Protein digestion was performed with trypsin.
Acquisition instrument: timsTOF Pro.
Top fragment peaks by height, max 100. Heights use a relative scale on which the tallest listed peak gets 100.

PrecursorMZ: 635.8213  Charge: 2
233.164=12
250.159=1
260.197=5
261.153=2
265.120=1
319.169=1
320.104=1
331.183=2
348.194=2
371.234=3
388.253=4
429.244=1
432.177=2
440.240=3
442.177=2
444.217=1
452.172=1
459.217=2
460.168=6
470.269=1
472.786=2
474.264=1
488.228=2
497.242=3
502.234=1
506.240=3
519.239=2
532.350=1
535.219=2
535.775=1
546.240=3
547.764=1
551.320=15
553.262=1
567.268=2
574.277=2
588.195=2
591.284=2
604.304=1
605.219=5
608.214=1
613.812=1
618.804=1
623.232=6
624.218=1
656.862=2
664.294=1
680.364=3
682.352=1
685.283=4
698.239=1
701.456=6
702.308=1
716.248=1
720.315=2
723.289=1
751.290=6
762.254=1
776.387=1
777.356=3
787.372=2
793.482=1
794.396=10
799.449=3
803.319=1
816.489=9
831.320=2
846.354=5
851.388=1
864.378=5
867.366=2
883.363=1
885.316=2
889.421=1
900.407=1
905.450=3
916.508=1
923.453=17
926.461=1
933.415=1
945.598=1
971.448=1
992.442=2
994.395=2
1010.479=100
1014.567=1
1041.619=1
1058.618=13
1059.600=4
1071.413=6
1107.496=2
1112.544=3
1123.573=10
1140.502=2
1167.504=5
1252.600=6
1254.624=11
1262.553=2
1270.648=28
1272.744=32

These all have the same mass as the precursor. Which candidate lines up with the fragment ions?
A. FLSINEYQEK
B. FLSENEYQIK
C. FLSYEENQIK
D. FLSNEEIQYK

(B)
Matches among the b and y ions: 5 for A, 11 for B, 6 for C and 8 for D.

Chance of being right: 0.99
Labelled peaks: [(233.164, "a2"), (260.197, "y2"), (348.194, "b3"), (371.234, "y3-NH3"), (388.253, "y3"), (459.217, "b4-H2O"), (460.168, "internal SENE"), (535.219, "internal NEYQ"), (551.320, "y4"), (591.284, "b5"), (680.364, "y5"), (702.308, "b6-H2O"), (720.315, "b6"), (776.387, "y6-H2O"), (794.396, "y6"), (905.450, "y7-H2O"), (923.453, "y7"), (1010.479, "y8"), (1107.496, "b9-NH3"), (1123.573, "y9")]